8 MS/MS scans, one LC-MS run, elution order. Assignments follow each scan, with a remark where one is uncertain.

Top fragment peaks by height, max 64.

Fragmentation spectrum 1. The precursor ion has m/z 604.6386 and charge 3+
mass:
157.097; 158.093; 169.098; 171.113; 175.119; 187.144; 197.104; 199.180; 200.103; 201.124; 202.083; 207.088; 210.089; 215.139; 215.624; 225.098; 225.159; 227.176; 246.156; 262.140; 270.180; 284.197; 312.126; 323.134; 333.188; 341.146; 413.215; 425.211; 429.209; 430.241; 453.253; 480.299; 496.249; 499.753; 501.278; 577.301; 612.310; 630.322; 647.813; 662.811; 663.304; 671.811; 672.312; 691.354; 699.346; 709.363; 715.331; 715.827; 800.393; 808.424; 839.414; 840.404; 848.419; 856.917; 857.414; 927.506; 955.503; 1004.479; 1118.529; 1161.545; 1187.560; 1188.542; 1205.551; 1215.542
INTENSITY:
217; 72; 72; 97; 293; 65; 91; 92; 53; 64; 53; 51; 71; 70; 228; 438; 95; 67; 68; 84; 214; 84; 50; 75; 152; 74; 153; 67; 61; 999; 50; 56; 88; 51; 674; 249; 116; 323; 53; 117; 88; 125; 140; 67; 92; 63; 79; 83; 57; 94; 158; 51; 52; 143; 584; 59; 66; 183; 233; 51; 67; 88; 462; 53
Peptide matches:
1. VGLLSHSNFGTS[Dehydrated]EAPSAR: fair
2. VGLLSHSNFGT[Dehydrated]SEAPSAR: speculative
The site of the modification is ambiguous.
Fragment assignments, assuming the first: 157.097 b2, 158.093 y1-NH3, 169.098 int(AP), 171.113 int(GL), 175.119 y1, 197.104 int(SH-CO), 199.180 int(LL-CO), 201.124 int(LS), 202.083 int(SN), 207.088 int(SH-H2O), 215.624 y4(2+), 225.098 int(SH), 227.176 int(LL), 246.156 y2, 270.180 b3, 284.197 int(GLL), 333.188 y3, 413.215 y4-NH3, 425.211 int(LSHS), 429.209 y9(2+), 430.241 y4, 501.278 y5, 612.310 y6-H2O, 630.322 y6, 647.813 b13-NH3(2+), 662.811 y13-H2O(2+), 663.304 y13-NH3(2+), 671.811 y13(2+), 672.312 y13(2+) isotope, 699.346 y7, 715.331 y14(2+), 715.827 y14(2+) isotope, 800.393 y8, 808.424 b8, 856.917 y17(2+), 857.414 y9, 927.506 a9, 955.503 b9, 1004.479 y10, 1118.529 y11, 1205.551 y12

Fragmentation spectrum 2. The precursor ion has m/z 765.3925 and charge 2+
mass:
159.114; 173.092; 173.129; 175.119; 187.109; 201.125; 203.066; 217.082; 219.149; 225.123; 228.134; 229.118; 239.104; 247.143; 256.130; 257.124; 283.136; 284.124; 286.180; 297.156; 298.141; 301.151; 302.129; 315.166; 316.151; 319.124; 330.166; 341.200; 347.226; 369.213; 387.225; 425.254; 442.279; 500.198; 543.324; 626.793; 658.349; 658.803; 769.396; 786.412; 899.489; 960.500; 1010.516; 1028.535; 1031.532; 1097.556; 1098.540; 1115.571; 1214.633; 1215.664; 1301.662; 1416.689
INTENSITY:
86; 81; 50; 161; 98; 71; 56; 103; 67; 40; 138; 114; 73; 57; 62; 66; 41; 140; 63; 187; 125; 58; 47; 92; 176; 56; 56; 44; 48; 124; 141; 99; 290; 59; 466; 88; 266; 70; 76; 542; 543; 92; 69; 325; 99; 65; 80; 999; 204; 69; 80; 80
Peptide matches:
1. LN[Deamidated]SVSELQDTPAVR: firm
Fragment assignments: 159.114 int(SV-CO), 175.119 y1, 187.109 int(SV), 201.125 a2, 203.066 int(N[Deamidated]S), 217.082 int(SE), 229.118 b2, 298.141 b3-H2O, 316.151 b3, 330.166 int(SEL), 369.213 int(TPAV), 425.254 y4-NH3, 442.279 y4, 543.324 y5, 658.349 y6, 769.396 y7-NH3, 786.412 y7, 899.489 y8, 1010.516 y9-H2O, 1028.535 y9, 1097.556 y10-H2O, 1098.540 y10-NH3, 1115.571 y10, 1214.633 y11, 1301.662 y12, 1416.689 y13

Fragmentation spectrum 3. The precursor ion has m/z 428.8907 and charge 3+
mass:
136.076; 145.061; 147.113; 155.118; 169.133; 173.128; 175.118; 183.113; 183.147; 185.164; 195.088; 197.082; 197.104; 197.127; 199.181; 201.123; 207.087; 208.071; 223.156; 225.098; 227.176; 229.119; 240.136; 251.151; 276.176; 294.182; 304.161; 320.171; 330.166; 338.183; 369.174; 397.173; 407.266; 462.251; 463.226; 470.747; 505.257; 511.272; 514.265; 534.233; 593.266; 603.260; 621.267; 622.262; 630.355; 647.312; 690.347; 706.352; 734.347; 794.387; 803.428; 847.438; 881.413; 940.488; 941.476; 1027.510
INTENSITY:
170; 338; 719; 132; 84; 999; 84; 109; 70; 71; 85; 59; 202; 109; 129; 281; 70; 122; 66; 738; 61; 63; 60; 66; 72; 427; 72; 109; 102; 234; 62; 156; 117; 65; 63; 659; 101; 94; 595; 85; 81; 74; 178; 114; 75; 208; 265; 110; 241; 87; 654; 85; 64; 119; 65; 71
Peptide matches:
1. GSISHLD[Dehydrated]GELFK: tentative
2. GSISHLDGE[Dehydrated]LFK: speculative
The site of the modification is ambiguous.
Fragment assignments, assuming the first: 145.061 b2, 147.113 y1, 240.136 b3-H2O, 294.182 y2, 320.171 int(ISH-H2O), 338.183 int(ISH), 397.173 int(LD[Dehydrated]GE), 407.266 y3, 470.747 y8(2+), 505.257 y9-H2O(2+), 514.265 y9(2+), 690.347 y6, 803.428 y7, 940.488 y8, 1027.510 y9

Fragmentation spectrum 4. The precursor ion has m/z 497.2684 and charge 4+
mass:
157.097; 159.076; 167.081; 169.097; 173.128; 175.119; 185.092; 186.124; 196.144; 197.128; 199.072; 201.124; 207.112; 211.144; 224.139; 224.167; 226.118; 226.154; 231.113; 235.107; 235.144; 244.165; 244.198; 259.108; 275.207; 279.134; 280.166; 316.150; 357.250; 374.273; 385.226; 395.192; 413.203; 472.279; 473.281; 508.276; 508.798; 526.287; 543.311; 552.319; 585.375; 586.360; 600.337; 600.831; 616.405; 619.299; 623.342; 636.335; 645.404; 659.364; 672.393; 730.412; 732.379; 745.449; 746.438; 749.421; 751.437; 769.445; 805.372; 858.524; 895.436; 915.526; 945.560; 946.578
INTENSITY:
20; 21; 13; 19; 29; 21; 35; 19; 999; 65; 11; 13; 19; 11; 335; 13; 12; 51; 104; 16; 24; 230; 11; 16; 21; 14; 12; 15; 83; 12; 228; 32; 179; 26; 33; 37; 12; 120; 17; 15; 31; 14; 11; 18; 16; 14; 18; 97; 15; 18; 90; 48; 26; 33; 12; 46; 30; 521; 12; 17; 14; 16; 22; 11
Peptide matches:
1. K[Carbamidomethyl]ALTEADGDLGKAEELLR: speculative
2. [Carbamidomethyl]-KALTEADGDLGKAEELLR: speculative
The site of the modification is ambiguous.
Fragment assignments, assuming the first: 175.119 y1, 413.203 b8-H2O(2+), 600.337 b5, 600.831 y11(2+), 659.364 y5, 730.412 y6, 915.526 y8

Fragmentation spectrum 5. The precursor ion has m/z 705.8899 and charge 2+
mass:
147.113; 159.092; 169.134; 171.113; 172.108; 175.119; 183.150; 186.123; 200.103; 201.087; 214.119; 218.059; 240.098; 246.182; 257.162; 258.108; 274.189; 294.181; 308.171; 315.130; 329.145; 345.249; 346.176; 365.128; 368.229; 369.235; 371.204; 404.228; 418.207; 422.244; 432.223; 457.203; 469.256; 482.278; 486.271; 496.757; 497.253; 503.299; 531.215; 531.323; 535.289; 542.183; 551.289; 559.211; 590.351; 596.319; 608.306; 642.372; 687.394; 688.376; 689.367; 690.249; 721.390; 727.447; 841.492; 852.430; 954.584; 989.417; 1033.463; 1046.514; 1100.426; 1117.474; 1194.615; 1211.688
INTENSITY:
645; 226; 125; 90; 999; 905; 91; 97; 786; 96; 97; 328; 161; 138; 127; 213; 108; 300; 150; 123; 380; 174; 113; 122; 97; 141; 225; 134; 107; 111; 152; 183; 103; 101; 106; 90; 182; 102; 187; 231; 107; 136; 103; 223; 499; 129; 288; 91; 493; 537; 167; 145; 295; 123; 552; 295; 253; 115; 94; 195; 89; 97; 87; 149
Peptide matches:
1. [Carbamidomethyl]-AAEQLGGPVWVVK: fair
Fragment assignments: 147.113 y1, 159.092 imm(W), 172.108 a2, 200.103 b2, 246.182 y2, 329.145 b3, 345.249 y3, 457.203 b4, 482.278 int(PVWV), 531.323 y4, 727.447 y6, 841.492 y8, 954.584 y9, 1211.688 y11

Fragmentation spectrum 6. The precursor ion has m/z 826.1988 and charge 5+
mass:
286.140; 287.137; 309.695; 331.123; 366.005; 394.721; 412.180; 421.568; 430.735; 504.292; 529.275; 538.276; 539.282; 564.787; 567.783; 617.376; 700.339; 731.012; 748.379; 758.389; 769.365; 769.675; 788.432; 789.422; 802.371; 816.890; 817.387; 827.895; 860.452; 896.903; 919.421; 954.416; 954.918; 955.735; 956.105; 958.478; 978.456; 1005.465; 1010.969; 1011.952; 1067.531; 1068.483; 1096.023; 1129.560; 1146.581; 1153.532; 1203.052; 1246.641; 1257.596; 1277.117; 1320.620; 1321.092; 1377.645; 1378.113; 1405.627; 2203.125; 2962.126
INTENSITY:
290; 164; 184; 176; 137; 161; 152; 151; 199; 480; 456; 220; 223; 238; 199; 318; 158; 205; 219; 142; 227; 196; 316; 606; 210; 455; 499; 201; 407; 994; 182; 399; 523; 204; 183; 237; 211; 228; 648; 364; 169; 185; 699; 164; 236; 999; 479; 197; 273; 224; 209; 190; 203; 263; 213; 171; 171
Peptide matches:
1. HLPGVLGDAQSAVQDSFVN[Deamidated]GLLDC[Carbamidomethyl]PHYTRPEEYEGVR: good
Fragment assignments: 286.140 int(LGD), 287.137 int(AQS), 331.123 int(QDS), 430.735 b9(2+), 504.292 b5, 529.275 b11-H2O(2+), 538.276 b11(2+), 539.282 int(PGVLGD), 564.787 b12-H2O(2+), 567.783 y9(2+), 617.376 b6, 731.012 y18(3+), 769.365 y19(3+), 789.422 b8, 802.371 y20(3+), 816.890 y13(2+), 817.387 y13(2+) isotope, 860.452 b9, 896.903 y14(2+), 954.416 y15(2+), 954.918 y15(2+) isotope, 978.456 y8, 1010.969 y16(2+), 1096.023 y18(2+), 1129.560 b12-NH3, 1146.581 b12, 1153.532 y19(2+), 1203.052 y20(2+), 1377.645 y23(2+), 2203.125 b22-NH3

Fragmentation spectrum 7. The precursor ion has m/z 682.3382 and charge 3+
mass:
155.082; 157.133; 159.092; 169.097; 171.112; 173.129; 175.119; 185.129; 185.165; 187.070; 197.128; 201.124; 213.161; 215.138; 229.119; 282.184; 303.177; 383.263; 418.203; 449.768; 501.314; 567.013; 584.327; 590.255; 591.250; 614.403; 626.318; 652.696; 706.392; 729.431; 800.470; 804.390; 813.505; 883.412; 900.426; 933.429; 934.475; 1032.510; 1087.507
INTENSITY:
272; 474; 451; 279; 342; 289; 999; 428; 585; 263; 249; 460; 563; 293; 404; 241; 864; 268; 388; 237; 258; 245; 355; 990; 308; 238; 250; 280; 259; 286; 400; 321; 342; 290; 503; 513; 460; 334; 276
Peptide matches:
1. VGADAMNLGAIVETLGDN[Deamidated]GAR: good
Fragment assignments: 175.119 y1, 303.177 y3, 418.203 y4, 590.255 y6, 804.390 y8, 883.412 b10-NH3, 900.426 b10, 933.429 y9, 1032.510 y10

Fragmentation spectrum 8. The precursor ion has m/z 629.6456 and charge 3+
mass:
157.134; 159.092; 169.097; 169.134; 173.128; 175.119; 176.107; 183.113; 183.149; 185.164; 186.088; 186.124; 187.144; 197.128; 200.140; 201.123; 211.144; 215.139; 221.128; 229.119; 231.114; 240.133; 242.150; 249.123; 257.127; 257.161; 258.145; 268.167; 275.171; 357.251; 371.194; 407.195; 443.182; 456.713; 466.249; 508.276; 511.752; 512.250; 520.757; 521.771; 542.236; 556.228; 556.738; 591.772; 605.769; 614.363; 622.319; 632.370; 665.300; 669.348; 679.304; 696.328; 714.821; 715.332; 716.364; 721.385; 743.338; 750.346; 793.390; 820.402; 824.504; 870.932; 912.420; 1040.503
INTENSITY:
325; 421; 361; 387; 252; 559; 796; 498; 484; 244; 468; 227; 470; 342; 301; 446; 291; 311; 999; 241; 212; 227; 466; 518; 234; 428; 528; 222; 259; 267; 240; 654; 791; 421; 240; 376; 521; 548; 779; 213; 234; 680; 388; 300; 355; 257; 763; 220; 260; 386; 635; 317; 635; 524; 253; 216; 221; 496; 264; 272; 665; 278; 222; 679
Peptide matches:
1. FTIEQIDPEVFAAIQK and a calcium ion in place of two protons (+37.947 Da), position not fixed by the fragments: tentative
Fragment assignments: 221.128 a2, 231.114 b2-H2O, 249.123 b2, 257.161 y2-H2O, 258.145 y2-NH3, 275.171 y2, 511.752 y9-H2O(2+), 512.250 y9-NH3(2+), 520.757 y9(2+), 1040.503 y9

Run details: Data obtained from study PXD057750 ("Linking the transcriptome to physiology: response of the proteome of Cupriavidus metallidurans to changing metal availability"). The sample analysed here came from Cupriavidus metallidurans CH34. Cupriavidus metallidurans CH34 and its plasmid-free derivative AE104 were challenged with a toxic metal mix or starved of metals with EDTA and compared with untreated controls. Label-free bottom-up proteomics measured the proteome changes after 3 hours (1.5 cell duplications), in soluble and membrane fractions. Recorded for this sample: medium: Tris-buffered mineral salt medium with sodium gluconate. The enzyme used for digestion was trypsin. How were the spectra acquired? On Orbitrap Exploris 480, using HCD.